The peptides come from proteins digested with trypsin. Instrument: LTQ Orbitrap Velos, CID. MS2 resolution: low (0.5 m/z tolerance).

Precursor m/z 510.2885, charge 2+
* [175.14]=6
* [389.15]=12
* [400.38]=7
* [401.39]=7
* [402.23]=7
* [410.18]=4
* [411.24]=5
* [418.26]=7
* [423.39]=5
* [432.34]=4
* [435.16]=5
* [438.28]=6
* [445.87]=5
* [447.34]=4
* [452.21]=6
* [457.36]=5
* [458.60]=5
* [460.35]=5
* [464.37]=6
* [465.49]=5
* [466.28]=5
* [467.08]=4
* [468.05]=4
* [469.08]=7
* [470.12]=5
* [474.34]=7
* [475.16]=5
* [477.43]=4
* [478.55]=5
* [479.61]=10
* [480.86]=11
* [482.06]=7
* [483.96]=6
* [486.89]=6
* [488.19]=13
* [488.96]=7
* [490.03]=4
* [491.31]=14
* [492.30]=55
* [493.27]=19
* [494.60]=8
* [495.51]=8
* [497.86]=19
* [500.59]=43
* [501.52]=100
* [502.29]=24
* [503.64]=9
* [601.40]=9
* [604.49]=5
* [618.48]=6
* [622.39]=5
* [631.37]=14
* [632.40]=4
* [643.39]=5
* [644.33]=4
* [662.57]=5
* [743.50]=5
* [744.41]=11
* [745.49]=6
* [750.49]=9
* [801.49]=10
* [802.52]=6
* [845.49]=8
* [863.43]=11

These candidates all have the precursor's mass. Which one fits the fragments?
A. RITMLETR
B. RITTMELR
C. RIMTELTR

Candidate C: RIMTELTR. A count of matched b and y ions gives 8 for A, 6 for B and 11 for C.

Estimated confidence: almost certain
Ion assignments: 175.14 y1 | 389.15 y3 | 750.49 y6 | 863.43 y7 | 401.39 b3 | 631.37 b5 | 744.41 b6 | 601.40 y5-H2O | 474.34 a4 | 501.52 p-H2O²⁺ | 632.40 b5 isotope | 745.49 b6 isotope